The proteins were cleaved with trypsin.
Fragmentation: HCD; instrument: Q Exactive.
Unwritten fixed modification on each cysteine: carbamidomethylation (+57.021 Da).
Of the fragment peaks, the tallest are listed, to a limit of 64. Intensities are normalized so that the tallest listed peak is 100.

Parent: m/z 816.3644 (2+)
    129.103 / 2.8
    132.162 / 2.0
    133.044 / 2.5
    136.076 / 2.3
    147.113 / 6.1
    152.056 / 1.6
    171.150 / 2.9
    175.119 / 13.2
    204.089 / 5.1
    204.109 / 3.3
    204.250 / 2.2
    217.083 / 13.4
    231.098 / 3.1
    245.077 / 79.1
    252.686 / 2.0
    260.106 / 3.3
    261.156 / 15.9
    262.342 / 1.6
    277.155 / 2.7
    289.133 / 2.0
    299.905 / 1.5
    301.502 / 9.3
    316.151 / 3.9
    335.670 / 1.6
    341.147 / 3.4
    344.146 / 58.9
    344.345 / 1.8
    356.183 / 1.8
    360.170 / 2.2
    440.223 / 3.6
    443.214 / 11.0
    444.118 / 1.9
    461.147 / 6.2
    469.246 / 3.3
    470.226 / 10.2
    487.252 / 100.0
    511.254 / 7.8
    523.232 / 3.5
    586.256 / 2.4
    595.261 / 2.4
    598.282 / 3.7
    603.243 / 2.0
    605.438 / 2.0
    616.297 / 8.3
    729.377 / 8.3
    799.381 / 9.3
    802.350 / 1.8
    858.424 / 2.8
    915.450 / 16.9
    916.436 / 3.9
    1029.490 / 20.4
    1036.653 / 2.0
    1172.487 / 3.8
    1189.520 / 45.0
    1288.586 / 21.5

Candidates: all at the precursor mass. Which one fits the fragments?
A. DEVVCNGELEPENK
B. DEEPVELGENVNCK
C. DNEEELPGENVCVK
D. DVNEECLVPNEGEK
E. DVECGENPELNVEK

Option: A; peptide: DEVVCNGELEPENK.

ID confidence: 0.99
Fragment annotation:
129.103,y1-H2O
133.044,imm C(cam)
147.113,y1
217.083,a2
245.077,b2
260.106,internal VC
261.156,y2
316.151,a3
341.147,internal PEN
344.146,b3
443.214,b4
461.147,internal CNGE
469.246,y4-H2O
470.226,y4-NH3
487.252,y4
586.256,y10-H2O 2+
595.261,y10 2+
598.282,y5-H2O
603.243,b5
616.297,y5
729.377,y6
858.424,y7
915.450,y8
1029.490,y9
1172.487,y10-NH3
1189.520,y10
1288.586,y11